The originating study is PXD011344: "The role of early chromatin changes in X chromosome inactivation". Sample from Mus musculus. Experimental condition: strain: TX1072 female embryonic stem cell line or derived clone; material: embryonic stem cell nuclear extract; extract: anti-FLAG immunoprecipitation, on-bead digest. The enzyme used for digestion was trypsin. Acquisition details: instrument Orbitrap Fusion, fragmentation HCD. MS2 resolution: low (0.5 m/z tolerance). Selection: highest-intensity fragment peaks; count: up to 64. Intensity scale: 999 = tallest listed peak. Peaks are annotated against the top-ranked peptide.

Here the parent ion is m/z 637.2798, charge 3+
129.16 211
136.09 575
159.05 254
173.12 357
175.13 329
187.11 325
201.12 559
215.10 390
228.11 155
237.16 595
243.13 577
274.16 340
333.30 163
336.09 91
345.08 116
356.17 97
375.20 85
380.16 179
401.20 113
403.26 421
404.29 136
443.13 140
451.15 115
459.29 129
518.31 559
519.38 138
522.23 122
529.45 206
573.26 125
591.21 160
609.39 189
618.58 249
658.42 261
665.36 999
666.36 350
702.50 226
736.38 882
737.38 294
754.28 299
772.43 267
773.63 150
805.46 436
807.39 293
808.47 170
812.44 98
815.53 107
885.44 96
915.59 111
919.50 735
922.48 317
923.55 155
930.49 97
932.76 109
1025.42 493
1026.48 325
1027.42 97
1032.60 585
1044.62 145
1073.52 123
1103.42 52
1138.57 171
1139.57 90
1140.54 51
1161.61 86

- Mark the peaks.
  665.36 (y5); 736.38 (y6); 237.16 (a2); 136.09 (immonium Y); 518.31 (y4); 1025.42 (y9); 403.26 (y3); 666.36 (y5 iso1); 274.16 (y2); 175.13 (y1); 1026.48 (y9 iso1); 922.48 (y8); 754.28 (b14++ or b7-H2O); 737.38 (y6 iso1); 807.39 (y7); 772.43 (b7); 609.39 (b6); 380.16 (b3); 1138.57 (y10); 808.47 (y7 iso1); 333.30 (y5++); 591.21 (b6-H2O); 923.55 (y8 iso1); 773.63 (b7 iso1); 443.13 (b8++); 519.38 (y4 iso1); 404.29 (y3 iso1); 522.23 (b5); 451.15 (b4); 885.44 (b8); 1139.57 (y10 iso1); 1103.42 (b10)

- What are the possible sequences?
  TYDAASYLCDAAFDEVR
Confidence: 99%